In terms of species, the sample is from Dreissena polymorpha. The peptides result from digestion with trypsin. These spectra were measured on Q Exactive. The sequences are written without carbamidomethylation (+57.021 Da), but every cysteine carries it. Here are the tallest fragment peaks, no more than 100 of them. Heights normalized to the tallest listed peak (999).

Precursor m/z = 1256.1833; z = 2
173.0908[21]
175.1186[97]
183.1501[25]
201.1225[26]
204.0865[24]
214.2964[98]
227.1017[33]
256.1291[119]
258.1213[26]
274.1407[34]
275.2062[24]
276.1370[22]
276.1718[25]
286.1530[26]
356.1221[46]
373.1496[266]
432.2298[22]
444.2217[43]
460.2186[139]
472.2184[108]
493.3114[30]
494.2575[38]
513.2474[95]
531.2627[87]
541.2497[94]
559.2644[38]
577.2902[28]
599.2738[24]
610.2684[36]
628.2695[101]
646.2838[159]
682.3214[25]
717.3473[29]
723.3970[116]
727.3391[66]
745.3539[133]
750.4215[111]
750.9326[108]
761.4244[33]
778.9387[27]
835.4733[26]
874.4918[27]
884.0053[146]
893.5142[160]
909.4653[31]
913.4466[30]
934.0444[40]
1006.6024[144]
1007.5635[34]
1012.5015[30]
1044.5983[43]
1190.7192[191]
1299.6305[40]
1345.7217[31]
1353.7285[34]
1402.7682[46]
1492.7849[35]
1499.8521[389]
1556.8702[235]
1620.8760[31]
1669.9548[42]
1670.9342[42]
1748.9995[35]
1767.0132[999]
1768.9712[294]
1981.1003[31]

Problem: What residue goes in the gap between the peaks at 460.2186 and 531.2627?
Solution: Spacing 71.0441 -> alanine (A), residue mass 71.0371.

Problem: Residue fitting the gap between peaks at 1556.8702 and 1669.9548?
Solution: The spacing comes out at 113.0846. That corresponds to leucine or isoleucine (L/I), residue mass 113.0841.

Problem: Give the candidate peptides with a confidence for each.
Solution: SSVWADVPLGPPDAILGITEAFKK 0.99

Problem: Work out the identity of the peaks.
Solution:
275.2062  y2 +KK
493.3114  y4 +AF
723.3970  y6 +TE
893.5142  y8 +GI
1006.6024  y9 +L
1190.7192  y11 +AI
1402.7682  y13 +PD
1499.8521  y14 +P
750.4215  y14²⁺
1556.8702  y15 +G
778.9387  y15²⁺
1669.9548  y16 +L
835.4733  y16²⁺
1767.0132  y17 +P
884.0053  y17²⁺
1981.1003  y19 +DV
274.1407  b3 +SSV
460.2186  b4 +W
531.2627  b5 +A
646.2838  b6 +D
745.3539  b7 +V
1012.5015  b10 +PLG
1748.9995  y17-H2O
256.1291  b3-H2O
513.2474  b5-H2O
628.2695  b6-H2O
727.3391  b7-H2O
276.1718  int(FK)
286.1530  int(VW)
373.1496  int(WAD)
444.2217  int(SVWA)
472.2184  int(VWAD)
494.2575  int(PPDAI)

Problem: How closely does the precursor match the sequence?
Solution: Referenced to the computed m/z of 1256.1783, the error is +4.0 ppm.

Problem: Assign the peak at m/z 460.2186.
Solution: The ion at m/z 460.2186 is b4, corresponding to the first 4 residues (SSVW), charge 1+.

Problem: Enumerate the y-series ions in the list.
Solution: y2, y4, y6, y8, y9, y11, y13, y14, y15, y16, y17 and y19.